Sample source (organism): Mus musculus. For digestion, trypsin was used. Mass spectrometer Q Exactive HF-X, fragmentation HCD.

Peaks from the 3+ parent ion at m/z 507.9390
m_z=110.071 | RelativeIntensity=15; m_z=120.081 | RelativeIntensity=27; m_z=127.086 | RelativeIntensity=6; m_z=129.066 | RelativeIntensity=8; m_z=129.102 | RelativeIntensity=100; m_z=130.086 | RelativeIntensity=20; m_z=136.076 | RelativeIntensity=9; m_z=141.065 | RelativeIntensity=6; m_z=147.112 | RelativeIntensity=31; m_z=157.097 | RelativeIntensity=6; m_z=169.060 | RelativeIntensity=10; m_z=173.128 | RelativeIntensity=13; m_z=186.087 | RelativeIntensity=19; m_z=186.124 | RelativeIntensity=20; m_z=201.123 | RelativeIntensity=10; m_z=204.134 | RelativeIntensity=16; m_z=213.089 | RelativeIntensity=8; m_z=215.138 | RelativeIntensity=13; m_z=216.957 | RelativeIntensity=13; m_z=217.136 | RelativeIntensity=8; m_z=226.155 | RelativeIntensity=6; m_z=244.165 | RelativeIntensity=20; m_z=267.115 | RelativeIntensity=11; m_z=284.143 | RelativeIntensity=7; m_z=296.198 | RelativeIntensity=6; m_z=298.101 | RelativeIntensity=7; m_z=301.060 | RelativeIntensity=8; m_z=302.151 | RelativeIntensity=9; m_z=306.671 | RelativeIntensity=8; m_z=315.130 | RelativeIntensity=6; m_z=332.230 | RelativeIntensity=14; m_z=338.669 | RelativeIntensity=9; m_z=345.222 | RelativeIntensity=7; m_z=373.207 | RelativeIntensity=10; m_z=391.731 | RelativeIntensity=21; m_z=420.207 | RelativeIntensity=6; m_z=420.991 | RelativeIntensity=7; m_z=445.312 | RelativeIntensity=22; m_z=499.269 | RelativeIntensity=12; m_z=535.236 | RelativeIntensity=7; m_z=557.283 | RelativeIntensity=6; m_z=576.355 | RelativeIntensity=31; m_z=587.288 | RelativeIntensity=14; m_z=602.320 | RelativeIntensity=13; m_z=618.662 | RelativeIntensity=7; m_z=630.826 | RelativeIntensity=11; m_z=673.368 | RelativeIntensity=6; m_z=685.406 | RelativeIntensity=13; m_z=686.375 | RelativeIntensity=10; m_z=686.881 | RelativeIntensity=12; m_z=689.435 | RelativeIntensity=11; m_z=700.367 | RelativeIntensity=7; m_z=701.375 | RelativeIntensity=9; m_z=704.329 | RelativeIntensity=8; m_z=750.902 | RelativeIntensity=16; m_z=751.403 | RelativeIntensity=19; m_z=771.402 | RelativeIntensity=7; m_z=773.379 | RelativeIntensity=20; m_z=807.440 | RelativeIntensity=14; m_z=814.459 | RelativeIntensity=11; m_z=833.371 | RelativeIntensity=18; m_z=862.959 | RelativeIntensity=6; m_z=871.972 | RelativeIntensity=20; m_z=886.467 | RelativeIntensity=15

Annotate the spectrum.
129.102 (y1-H2O) | 130.086 (y1-NH3) | 147.112 (y1) | 213.089 (b2-CH4SO) | 302.151 (internal MIG) | 332.230 (y3) | 345.222 (y6 2+) | 445.312 (y4) | 576.355 (y5) | 689.435 (y6) | 704.329 (b6) | 833.371 (b7)

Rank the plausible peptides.
1. M(ox)EKEGLEIMIGKK: very strong, 98%

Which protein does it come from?
Ubiquitin carboxyl-terminal hydrolase CYLD (Cyld, Q80TQ2), residues 575 to 587.